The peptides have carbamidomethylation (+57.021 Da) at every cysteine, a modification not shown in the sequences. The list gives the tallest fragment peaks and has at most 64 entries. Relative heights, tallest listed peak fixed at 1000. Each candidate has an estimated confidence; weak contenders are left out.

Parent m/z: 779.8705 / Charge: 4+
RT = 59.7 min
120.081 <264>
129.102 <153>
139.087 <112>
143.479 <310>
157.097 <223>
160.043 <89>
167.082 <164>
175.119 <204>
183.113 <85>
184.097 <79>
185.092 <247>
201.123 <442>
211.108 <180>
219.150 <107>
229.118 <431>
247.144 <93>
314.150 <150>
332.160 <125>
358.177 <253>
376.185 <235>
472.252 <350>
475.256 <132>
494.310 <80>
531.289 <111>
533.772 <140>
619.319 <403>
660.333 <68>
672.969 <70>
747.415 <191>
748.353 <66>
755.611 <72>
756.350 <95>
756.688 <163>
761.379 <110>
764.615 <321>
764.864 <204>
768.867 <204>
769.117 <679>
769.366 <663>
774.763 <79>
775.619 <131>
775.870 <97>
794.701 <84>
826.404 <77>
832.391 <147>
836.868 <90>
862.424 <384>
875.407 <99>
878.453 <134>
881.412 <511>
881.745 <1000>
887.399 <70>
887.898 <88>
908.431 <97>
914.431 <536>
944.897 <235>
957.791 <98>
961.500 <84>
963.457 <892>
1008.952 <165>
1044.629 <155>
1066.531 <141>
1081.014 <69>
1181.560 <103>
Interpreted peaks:
m/z 120.081: F immonium
m/z 175.119: y1
m/z 201.123: a2
m/z 211.108: b2-H2O
m/z 219.150: internal FV-CO
m/z 229.118: b2
m/z 247.144: internal FV
m/z 358.177: b3-H2O
m/z 376.185: b3
m/z 472.252: y4
m/z 475.256: b4
m/z 533.772: y9++
m/z 619.319: y5
m/z 672.969: y18+++
m/z 747.415: y6
m/z 756.350: y20+++
m/z 756.688: y20+++ iso1
m/z 775.619: precursor-NH3++++
m/z 775.870: precursor-NH3++++ iso1
m/z 794.701: y21+++
m/z 832.391: y22+++
m/z 836.868: y15++
m/z 878.453: y7
m/z 881.412: y23+++
m/z 881.745: y23+++ iso1
m/z 887.399: y16++
m/z 887.898: y16++ iso1
m/z 914.431: y24+++
m/z 944.897: y17++
m/z 961.500: y8-H2O
m/z 963.457: y25+++
m/z 1008.952: y18++
m/z 1066.531: y9
m/z 1181.560: y10
Plausible peptides:
1) (+26.02)-TTFVFLDHLKDTDTSGMDSTMKFPAER: 85%
Precursor error: -3.3 ppm | Backbone bonds with an ion: 17 of 26 | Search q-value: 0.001 | Organism: Caenorhabditis elegans | Order taken from the database: T1-T2, H8-L9, D13-M17, S19-T20, P24-E26

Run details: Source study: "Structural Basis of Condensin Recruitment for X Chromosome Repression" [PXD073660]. The sample was taken from Caenorhabditis elegans. The sample: treatment: BS3 cross-linking; dose: 0.5 mM BS3; extract: in-gel trypsin digest of cross-linked bands. Proteolysis: trypsin. Mass spectrometer used: Orbitrap Ascend.